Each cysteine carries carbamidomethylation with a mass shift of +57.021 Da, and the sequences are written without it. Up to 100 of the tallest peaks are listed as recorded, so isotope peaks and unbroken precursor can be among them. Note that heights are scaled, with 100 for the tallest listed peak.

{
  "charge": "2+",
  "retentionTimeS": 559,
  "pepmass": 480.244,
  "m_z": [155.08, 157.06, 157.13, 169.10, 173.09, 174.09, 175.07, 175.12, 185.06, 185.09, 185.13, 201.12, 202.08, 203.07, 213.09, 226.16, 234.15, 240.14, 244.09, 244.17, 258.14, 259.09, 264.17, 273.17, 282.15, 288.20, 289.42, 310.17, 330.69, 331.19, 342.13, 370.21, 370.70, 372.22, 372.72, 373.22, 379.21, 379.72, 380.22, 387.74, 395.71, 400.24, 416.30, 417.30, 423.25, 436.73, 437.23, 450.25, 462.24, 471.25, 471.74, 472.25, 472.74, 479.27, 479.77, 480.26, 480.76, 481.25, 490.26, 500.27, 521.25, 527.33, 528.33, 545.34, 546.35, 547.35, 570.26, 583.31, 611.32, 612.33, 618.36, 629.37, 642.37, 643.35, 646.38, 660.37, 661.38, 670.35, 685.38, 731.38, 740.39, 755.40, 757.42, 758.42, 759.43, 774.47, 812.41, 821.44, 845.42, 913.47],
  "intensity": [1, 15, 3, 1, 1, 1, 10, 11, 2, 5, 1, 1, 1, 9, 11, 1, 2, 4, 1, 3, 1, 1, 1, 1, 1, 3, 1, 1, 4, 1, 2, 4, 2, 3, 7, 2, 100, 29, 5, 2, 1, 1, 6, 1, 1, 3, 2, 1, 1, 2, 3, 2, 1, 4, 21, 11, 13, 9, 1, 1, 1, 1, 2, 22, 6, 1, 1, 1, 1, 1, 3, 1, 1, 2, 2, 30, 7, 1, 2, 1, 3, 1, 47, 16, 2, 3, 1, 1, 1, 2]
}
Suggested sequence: SDPDEKIR (confident)
Mods: none
Calculated monoisotopic mass: 958.4720 Da
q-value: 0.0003
From protein: Carbonic anhydrase (LOC104249330, A0A1U7YXZ6)
Location: 69-76
Neutral mass: 958.473 Da
Order taken from the database: none
Labelled peaks: {"175.07": "a(2)", "175.12": "y(1)", "185.06": "b(2)-H2O", "185.09": "int(DP-CO)", "203.07": "b(2)", "213.09": "int(DP)", "240.14": "int(EK-H2O)", "258.14": "int(EK)", "264.17": "y(4)-H2O²⁺", "273.17": "y(4)²⁺", "288.20": "y(2)", "330.69": "y(5)²⁺", "331.19": "y(5)²⁺+i", "342.13": "int(PDE)", "370.21": "y(6)-H2O²⁺", "370.70": "y(6)-NH3²⁺", "379.21": "y(6)²⁺", "379.72": "y(6)²⁺+i", "380.22": "y(6)²⁺+2i", "416.30": "y(3)", "417.30": "y(3)+i", "436.73": "y(7)²⁺", "437.23": "y(7)²⁺+i", "527.33": "y(4)-H2O", "545.34": "y(4)", "546.35": "y(4)+i", "547.35": "y(4)+2i", "583.31": "int(PDEKI)", "643.35": "y(5)-NH3", "660.37": "y(5)", "661.38": "y(5)+i", "740.39": "y(6)-NH3", "757.42": "y(6)", "758.42": "y(6)+i", "759.43": "y(6)+2i"}

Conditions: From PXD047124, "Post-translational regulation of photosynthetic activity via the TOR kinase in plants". The sample derives from Nicotiana benthamiana. Experimental condition: material: leaf; treatment: vehicle (DMSO). Protein cleavage by trypsin. Acquired on Q Exactive with HCD.